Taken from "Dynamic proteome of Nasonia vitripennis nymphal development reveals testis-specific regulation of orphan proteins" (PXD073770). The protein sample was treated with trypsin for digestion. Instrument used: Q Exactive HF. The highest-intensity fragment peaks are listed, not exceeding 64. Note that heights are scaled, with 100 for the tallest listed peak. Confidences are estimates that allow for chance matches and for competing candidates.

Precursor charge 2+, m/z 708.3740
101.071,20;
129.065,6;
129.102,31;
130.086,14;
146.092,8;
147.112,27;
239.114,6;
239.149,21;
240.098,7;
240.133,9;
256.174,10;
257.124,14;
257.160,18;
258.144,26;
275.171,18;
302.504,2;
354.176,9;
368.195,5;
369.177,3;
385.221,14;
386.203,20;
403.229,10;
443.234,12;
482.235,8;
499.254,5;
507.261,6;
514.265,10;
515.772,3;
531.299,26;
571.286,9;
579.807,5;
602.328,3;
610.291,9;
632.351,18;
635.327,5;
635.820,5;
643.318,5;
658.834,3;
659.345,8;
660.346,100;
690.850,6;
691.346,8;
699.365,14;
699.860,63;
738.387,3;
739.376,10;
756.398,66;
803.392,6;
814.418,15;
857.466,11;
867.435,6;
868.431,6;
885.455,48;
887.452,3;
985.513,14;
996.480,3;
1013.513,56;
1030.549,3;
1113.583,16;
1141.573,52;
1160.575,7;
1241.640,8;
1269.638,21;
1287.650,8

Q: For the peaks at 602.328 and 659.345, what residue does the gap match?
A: The distance between the peaks is 57.017, which fits the residue mass of glycine (G), 57.021.

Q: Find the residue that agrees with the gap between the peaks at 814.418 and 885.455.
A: Gap: 71.037 | Match: alanine (A) | Residue mass: 71.037

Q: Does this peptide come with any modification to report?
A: No modification to report.

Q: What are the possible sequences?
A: VRFQEPGAQQQK
Conf.: 90%
Alternative assignments: VRQFEPGAQQQK (10%)
The order of two neighbouring residues is in doubt.

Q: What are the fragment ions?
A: 101.071: imm Q; 129.065: internal GA; 129.102: y1-H2O; 130.086: y1-NH3; 147.112: y1; 239.149: b2-NH3; 256.174: b2; 257.124: internal QQ; 257.160: y2-H2O; 258.144: y2-NH3; 275.171: y2; 354.176: internal PGAQ; 385.221: y3-H2O; 386.203: y3-NH3; 403.229: y3; 443.234: b8++; 482.235: internal PGAQQ; 507.261: b9++; 514.265: y4-NH3; 531.299: b4; 571.286: b10++; 602.328: y5; 610.291: internal PGAQQQ; 632.351: a5; 643.318: b5-NH3; 658.834: y11++; 659.345: y6; 660.346: b5; 699.365: prec-H2O++; 699.860: prec-NH3++; 756.398: y7; 814.418: b7; 857.466: a8; 868.431: b8-NH3; 885.455: b8; 985.513: a9; 996.480: b9-NH3; 1013.513: b9; 1113.583: a10; 1141.573: b10; 1160.575: y10; 1241.640: a11; 1269.638: b11